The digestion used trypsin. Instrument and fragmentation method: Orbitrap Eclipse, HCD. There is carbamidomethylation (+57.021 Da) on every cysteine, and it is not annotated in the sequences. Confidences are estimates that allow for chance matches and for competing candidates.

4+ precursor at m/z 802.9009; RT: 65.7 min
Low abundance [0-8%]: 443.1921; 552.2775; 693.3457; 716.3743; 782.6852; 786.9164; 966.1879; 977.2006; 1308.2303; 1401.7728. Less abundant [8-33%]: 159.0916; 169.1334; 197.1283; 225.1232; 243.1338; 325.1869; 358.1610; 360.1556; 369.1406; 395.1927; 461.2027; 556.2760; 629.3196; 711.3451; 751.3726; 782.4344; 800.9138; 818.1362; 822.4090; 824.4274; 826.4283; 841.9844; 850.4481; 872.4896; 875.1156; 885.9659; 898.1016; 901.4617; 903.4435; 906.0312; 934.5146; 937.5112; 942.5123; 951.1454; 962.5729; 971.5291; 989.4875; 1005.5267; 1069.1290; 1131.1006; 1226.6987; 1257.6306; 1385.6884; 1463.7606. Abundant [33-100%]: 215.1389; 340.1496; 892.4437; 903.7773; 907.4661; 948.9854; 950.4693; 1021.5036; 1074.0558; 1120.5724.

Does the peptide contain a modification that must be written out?
No modifications to list.

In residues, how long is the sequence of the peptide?
Residues: 30.

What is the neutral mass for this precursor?
In daltons, 3207.574, from (m/z − 1.00728) × 4.

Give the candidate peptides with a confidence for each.
1. ELDMPFDTIHLIGQNVGAHVAGAAAQEFTR | very strong, 99%

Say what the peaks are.
ion	m/z
a(2)	215.1389
b(2)-H2O	225.1232
b(2)	243.1338
b(3)-H2O	340.1496
b(3)	358.1610
int(LDM)	360.1556
int(PFDT)	461.2027
y(4)	552.2775
y(12)++	629.3196
y(14)++	693.3457
int(PFDTIH)	711.3451
y(21)+++	716.3743
y(6)	751.3726
y(7)	822.4090
y(25)+++	875.1156
y(18)++	892.4437
b(16)-H2O++	903.4435
y(26)+++	907.4661
y(19)++	948.9854
y(9)	950.4693
y(27)+++	951.1454
y(28)+++	989.4875
y(20)++	1005.5267
y(10)	1021.5036
y(21)++	1074.0558
y(11)	1120.5724
y(12)	1257.6306
y(14)	1385.6884

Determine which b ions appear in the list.
b2 and b3.

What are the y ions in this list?
y4, y6, y7, y9, y10, y11, y12, y14, y18, y19, y20, y21, y25, y26, y27 and y28.

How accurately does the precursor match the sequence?
The error is -0.8 ppm, given a calculated m/z of 802.9016.

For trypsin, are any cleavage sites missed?
No missed cleavages.